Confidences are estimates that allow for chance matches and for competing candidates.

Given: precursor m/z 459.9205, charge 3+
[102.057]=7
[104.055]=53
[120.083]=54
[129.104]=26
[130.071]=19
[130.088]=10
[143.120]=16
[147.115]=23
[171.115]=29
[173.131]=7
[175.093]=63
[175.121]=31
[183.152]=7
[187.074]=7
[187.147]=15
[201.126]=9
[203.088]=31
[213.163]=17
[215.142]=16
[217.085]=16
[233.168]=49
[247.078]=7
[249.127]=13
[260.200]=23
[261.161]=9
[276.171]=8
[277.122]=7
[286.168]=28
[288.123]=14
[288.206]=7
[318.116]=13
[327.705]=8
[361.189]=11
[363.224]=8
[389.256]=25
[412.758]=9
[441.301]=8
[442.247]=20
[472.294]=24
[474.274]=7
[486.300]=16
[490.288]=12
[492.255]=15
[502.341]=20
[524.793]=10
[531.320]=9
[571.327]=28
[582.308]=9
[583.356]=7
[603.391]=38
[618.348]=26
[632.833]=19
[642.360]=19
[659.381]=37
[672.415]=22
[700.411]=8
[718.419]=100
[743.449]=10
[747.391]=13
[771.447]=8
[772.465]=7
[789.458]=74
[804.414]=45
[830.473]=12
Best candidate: ITDAFSKEPELK, very strong, 99%
Modified residues: none; Formula: C62H100N14O21; Theoretical neutral mass: 1376.7187 Da; Precursor error: +15.2 ppm; Matched intensity: 18%; Precursor neutral mass: 1376.740 Da; Order not fixed by the main ion series: A4-F5, S6-E8, P9-E10
Marked peaks:
mz,ion
102.057,imm E
120.083,imm F
129.104,y1-H2O
130.088,y1-NH3
147.115,y1
187.147,a2
215.142,b2
260.200,y2
486.300,y4
524.793,y9++
582.308,y10++
632.833,y11++
830.473,y7
Another precursor seems to contribute: IGEGAAMLR, charge 2, m/z 459.25; its peaks: b2 171.115, y1 175.121, y2 288.206, y4 490.288, y6 618.348, y7 747.391, y8 804.414

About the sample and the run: Sample details: material: bacterial cells; medium: meat simulation medium; time: exponential growth phase. The peptides result from digestion with trypsin. The measurements used Q Exactive HF-X as the mass spectrometer and HCD for fragmentation.